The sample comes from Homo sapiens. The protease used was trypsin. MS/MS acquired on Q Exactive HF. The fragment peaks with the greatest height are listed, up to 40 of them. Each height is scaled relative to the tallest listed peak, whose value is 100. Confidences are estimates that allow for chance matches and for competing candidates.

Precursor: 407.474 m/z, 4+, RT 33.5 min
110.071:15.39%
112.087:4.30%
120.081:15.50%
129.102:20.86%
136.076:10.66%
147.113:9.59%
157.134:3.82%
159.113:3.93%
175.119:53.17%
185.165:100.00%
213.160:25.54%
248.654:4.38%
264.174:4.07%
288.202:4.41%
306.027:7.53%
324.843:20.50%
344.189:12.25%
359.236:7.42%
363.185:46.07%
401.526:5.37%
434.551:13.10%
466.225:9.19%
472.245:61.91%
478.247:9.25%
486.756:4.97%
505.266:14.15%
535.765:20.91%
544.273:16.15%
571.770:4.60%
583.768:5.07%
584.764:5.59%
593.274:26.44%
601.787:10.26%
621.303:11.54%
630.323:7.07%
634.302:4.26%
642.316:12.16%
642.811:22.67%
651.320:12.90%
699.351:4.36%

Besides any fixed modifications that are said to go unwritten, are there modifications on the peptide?
Yep: carbamidomethylation on C9.

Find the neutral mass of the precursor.
Applying (m/z − 1.00728) × 4 yields 1625.867 Da.

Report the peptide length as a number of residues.
The peptide is 13 residues long.

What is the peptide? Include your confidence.
IVLVDDREC(+57.02)PVRR, probability 99%

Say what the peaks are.
175.119: y1 | 264.174: y4++ | 344.189: y5++ | 486.756: y7++ | 324.843: y7+++ | 544.273: y8++ | 363.185: y8+++ | 601.787: y9++ | 401.526: y9+++ | 651.320: y10++ | 434.551: y10+++ | 472.245: y11+++ | 505.266: y12+++ | 213.160: b2 | 478.247: y7-NH3++ | 535.765: y8-NH3++ | 593.274: y9-NH3++ | 642.316: y10-H2O++ | 642.811: y10-NH3++ | 699.351: y11-NH3++ | 185.165: a2 | 112.087: immonium R-NH3